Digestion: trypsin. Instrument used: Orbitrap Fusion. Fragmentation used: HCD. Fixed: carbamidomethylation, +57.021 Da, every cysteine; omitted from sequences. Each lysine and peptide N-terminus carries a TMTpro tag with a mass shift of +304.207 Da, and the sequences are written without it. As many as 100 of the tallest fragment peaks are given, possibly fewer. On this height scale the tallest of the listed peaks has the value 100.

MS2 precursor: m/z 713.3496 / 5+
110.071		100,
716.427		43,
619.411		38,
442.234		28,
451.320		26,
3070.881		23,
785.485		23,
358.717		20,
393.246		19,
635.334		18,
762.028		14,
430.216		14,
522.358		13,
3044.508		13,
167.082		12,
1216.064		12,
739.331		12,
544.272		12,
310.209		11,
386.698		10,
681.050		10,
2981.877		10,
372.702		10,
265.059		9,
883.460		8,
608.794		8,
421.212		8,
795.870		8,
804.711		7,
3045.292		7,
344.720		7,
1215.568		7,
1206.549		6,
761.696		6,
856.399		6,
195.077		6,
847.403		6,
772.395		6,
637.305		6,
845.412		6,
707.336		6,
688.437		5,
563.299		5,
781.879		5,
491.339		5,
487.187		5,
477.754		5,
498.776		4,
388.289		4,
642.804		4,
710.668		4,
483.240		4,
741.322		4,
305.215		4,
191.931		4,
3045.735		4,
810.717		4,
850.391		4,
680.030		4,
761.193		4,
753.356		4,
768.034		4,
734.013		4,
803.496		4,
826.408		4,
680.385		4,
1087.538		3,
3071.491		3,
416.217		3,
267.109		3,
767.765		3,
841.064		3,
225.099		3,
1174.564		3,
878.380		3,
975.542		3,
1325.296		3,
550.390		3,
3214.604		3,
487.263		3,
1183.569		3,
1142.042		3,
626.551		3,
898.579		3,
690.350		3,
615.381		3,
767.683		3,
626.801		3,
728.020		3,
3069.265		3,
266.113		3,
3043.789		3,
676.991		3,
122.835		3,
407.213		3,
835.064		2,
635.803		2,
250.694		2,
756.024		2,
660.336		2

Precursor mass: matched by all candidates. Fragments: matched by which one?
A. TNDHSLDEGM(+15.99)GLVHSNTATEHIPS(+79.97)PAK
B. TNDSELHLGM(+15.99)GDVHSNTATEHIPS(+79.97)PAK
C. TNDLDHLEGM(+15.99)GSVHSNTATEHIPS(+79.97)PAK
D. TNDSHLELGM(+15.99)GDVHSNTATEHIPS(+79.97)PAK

Answer: A
Matching the b and y ions to the spectrum gives 22 for A, 15 for B, 15 for C and 16 for D.

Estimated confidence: 0.99
Annotated peaks: H immonium = 110.07, internal-HS = 225.10, internal-PS(+79.97) = 265.06, internal-EH = 267.11, cleaved tag = 305.22, y3++ = 310.21, y4-H3PO4++ = 344.72, b4++ = 386.70, y5-H3PO4++ = 393.25, b5-H2O++ = 421.21, b5++ = 430.22, y5++ = 442.23, y1 = 451.32, b6-H2O++ = 477.75, y6++ = 498.78, y2 = 522.36, b7++ = 544.27, b8++ = 608.79, y3 = 619.41, b3 = 635.33, b9++ = 637.31, y4-H3PO4 = 688.44, b18+++ = 734.01, b11++ = 739.33, b4 = 772.40, y5-H3PO4 = 785.49, b12++ = 795.87, b20+++ = 810.72, b13++ = 845.41, b21+++ = 856.40, y5 = 883.46, y6-H3PO4 = 898.58, b7 = 1087.54, b19-H2O++ = 1142.04, b20-H2O++ = 1206.55, b20++ = 1215.57, b20++ M+1 = 1216.06